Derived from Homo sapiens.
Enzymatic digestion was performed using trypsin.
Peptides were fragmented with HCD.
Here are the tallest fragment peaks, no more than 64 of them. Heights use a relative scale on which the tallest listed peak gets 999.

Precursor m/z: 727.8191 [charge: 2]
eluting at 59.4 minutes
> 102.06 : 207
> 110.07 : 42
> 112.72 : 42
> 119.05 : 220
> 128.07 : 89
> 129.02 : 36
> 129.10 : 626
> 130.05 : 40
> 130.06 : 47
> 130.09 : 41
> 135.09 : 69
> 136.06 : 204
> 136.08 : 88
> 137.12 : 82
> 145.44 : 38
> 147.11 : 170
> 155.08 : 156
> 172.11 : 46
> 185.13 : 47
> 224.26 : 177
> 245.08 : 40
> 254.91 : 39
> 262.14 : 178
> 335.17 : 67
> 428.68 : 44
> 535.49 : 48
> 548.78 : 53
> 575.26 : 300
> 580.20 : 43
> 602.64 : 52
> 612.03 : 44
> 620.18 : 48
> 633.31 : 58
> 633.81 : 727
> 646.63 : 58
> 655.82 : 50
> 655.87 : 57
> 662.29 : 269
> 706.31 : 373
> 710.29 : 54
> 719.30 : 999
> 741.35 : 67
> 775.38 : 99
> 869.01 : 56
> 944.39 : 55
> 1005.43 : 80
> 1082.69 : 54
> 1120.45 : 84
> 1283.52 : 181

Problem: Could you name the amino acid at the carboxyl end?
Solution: K, lysine.

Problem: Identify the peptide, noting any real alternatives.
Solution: (+43.01)-KYDDDISPSEDK (confidence 0.99)

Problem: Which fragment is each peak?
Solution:
| m/z | ion |
|---|---|
| 719.30 | precursor-17^2+ |
| 129.10 | y(1)-18 |
| 575.26 | y(5) |
| 662.29 | y(6) |
| 102.06 | Imm-E |
| 1283.52 | y(11) |
| 262.14 | y(2) |
| 147.11 | y(1) |
| 775.38 | y(7) |
| 136.08 | Imm-Y |
| 1120.45 | y(10) |
| 1005.43 | y(9) |
| 335.17 | b(2) |
| 172.11 | b(1) |
| 130.09 | y(1)-17 |

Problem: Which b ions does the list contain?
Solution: b1 and b2.

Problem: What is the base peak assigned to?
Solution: The identity of the m/z 719.30 peak is precursor-17^2+: the whole peptide after loss of ammonia.